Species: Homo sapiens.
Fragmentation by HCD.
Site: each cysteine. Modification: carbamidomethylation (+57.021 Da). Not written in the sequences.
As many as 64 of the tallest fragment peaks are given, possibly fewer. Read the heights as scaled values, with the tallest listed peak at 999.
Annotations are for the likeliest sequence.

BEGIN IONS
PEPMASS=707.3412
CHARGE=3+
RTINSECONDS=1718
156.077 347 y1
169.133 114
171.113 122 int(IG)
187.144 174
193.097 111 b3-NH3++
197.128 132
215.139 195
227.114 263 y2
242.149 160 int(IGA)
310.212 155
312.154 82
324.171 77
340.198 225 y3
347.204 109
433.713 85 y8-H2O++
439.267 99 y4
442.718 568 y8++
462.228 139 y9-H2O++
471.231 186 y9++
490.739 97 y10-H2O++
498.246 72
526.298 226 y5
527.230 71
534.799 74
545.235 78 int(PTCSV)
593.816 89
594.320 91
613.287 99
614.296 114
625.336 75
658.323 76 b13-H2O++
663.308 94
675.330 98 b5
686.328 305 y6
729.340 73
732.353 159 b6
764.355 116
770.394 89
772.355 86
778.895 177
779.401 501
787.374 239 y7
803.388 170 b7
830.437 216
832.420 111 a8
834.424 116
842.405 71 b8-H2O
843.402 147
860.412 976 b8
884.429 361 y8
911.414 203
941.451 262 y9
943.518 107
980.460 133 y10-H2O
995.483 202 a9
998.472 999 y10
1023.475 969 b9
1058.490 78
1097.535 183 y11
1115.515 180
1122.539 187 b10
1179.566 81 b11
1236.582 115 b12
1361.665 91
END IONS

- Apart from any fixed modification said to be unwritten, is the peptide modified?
  No, none.

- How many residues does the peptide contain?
  Peptide length = 20 residues.

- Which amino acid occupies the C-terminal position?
  H = histidine.

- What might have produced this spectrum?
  {"KICCIGAGYVGGPTCSVIAH": "near certain, 99%"}

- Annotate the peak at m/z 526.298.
  The ion y5 accounts for m/z 526.298: the last 5 residues (SVIAH), charge 1+.

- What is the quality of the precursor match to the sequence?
  The error is +0.2 ppm, given a calculated m/z of 707.3410.

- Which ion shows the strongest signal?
  m/z 998.472, ion y10, the last 10 residues (GGPTCSVIAH), charge 1+.